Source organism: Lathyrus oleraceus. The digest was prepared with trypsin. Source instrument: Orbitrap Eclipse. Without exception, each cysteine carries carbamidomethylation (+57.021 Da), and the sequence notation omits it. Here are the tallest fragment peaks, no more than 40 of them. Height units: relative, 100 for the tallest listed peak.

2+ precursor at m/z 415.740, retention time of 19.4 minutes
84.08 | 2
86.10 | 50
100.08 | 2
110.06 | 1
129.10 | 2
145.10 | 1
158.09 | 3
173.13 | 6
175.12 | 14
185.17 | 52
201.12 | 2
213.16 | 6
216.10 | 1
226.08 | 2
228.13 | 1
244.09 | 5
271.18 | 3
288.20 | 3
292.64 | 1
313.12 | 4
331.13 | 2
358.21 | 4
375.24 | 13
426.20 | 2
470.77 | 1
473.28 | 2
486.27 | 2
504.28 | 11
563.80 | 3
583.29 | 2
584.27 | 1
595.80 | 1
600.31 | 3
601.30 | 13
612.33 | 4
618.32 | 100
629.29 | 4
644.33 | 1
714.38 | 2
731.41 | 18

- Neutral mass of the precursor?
  Take the m/z, subtract 1.00728, multiply what remains by 2, and you get 829.465 Da.

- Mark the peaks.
  * 175.12 = y1 +R
* 288.20 = y2 +L
* 375.24 = y3 +S
* 504.28 = y4 +E
* 618.32 = y5 +N
* 731.41 = y6 +I
* 213.16 = b2 +VI
* 158.09 = y1-NH3
* 271.18 = y2-NH3
* 358.21 = y3-NH3
* 486.27 = y4-H2O
* 600.31 = y5-H2O
* 601.30 = y5-NH3
* 714.38 = y6-NH3
* 185.17 = a2
* 173.13 = internal SL-CO
* 201.12 = internal SL
* 216.10 = internal NE-CO
* 226.08 = internal NE-H2O
* 228.13 = internal IN
* 244.09 = internal NE
* 313.12 = internal NES-H2O
* 331.13 = internal NES
* 86.10 = imm L/I

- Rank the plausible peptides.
  VINESLR (confident, 99%)